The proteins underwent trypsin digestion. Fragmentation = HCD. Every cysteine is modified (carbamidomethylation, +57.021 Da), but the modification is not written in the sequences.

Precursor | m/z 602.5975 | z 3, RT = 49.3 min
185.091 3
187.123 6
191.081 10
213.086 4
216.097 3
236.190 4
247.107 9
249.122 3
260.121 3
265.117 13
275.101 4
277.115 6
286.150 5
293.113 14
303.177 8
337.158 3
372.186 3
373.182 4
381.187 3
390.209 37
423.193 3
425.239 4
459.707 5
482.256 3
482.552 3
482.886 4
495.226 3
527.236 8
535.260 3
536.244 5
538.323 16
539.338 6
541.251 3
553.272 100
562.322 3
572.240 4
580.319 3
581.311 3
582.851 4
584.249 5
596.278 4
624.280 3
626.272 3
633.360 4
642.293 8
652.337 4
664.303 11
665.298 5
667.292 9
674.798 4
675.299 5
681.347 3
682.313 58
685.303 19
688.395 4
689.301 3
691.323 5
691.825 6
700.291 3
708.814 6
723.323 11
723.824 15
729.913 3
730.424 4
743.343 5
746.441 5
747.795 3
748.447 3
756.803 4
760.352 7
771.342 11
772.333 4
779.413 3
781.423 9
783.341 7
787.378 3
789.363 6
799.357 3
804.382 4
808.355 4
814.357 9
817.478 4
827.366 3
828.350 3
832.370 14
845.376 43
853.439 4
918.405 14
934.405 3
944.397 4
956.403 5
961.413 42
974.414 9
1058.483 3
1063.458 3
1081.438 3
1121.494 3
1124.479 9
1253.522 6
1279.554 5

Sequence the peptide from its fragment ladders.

The 3+ precursor ion, m/z 602.5975, has neutral mass 1804.771 Da.

In the y series, reading runs from the C-terminus and begins at water plus a proton (19.018):
y2 303.177: +284.159 = a mass that would fit Q + R
y3 390.209: +87.032 = S
y4 553.272: +163.063 = Y
y5 682.313: +129.041 = E
y6 845.376: +163.063 = Y
y7 974.414: +129.038 = E
y8 1121.494: +147.080 = F
y10 1279.554: +158.060 = a mass that would fit A + S, or G + T
Remainder from the last y ion to MH+: 526.22 = an open gap

Series: b; read from: N-terminus; start: a proton (1.007):
b1 191.081: +190.074 = F with the terminal +43.01
b 527.236: +336.155 = an open gap
b 584.249: +57.013 = G
b 685.303: +101.054 = T
b 832.370: +147.067 = F
b 961.413: +129.043 = E
b 1124.479: +163.066 = Y
b 1253.522: +129.043 = E

Combined: (carb)-F[gap 336.155]GTFEYEYS[gap 284.159]. These steps give only the mass of each gap.

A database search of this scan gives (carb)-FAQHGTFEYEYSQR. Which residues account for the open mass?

336.155 = AQH (calculated 336.155)
284.159 = QR (calculated 284.160)
The peptide's calculated mass is 1804.781 Da.

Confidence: secure
Explained peaks: y(2) 303.177; y(3) 390.209; y(4) 553.272; y(5) 682.313; y(6) 845.376; y(6)²⁺ 423.193; y(7) 974.414; y(8) 1121.494; y(10) 1279.554; y(11)²⁺ 708.814; y(13)²⁺ 808.355; b(1) 191.081; b(4) 527.236; b(5) 584.249; b(6) 685.303; b(7) 832.370; b(8) 961.413; b(9) 1124.479; b(10) 1253.522; y(2)-NH3 286.150; y(3)-NH3 373.182; y(4)-H2O 535.260; y(4)-NH3 536.244; y(5)-H2O 664.303; y(6)-H2O 827.366; y(6)-NH3 828.350; y(7)-H2O 956.403; y(13)-H2O²⁺ 799.357; b(6)-H2O 667.292; b(7)-H2O 814.357; b(8)-NH3 944.397; a(7) 804.382; int. SQ 216.097; int. TF 249.122; int. EY-CO 265.117; int. EY-H2O 275.101; int. EY 293.113; int. AQH 337.158